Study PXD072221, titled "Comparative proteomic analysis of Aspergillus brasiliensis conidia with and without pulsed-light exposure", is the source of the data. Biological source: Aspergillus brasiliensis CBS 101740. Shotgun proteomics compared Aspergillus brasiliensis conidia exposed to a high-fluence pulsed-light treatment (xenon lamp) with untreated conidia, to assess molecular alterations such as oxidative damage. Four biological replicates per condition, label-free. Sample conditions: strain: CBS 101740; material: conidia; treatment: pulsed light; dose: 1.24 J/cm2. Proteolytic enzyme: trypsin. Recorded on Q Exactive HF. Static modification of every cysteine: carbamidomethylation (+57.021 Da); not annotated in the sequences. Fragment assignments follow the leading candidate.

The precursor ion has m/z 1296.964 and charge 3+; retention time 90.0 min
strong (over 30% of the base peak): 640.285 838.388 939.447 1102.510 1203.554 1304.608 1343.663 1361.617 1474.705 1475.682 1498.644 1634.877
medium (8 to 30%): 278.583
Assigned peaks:
838.388 y7
939.447 y8
1102.510 y9
1203.554 y10
1304.608 y11
1361.617 y12
1474.705 y13
ID: YVIDPQEAVDLVDENTVGICAILGTTYTGQYEDVK (confidence 60%)